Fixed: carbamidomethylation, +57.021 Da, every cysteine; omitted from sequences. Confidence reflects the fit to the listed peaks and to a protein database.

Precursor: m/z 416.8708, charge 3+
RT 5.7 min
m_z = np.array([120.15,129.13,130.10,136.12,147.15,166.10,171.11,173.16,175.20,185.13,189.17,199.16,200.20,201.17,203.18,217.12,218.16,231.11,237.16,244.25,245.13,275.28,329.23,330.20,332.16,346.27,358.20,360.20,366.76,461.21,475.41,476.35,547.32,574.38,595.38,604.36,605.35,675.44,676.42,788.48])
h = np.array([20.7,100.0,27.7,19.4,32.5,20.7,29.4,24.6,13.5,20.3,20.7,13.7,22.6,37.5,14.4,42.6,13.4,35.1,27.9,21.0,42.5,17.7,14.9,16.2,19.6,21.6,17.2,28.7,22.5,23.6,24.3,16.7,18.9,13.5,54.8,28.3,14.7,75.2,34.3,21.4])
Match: TDDEIAEEAKK, probability 99%
Mods: none | Formula: C51H85N13O23 | Monoisotopic mass: 1247.5881 Da | Mass error: +2.0 ppm | Matched intensity: 51% | Bonds covered: 9 of 10 | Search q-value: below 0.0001 | Order taken from the database: T1-D2
Annotation: 129.13 = y1-18 | 147.15 = y1 | 189.17 = a2 | 199.16 = b2-18 | 217.12 = b2 | 231.11 = b4^2 | 275.28 = y2 | 329.23 = y3-17 or y6-18^2 | 332.16 = b3 | 346.27 = y3 | 461.21 = b4 | 475.41 = y4 | 574.38 = y10^2 or b5 | 604.36 = y5 | 605.35 = y5 isotope | 675.44 = y6 | 676.42 = y6 isotope | 788.48 = y7

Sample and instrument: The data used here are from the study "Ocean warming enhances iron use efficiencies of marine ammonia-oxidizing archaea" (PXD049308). The sample is from Nitrosopumilus maritimus SCM1. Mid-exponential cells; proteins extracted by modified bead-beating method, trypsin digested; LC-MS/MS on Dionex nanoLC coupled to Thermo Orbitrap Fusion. Sample conditions: strain: SCM1; material: whole cells; medium: trace metal clean medium with 1 mM ammonia. The proteins had been digested by trypsin. MS instrument: Orbitrap Fusion. Fragment masses are of low resolution, good to about 0.5 m/z.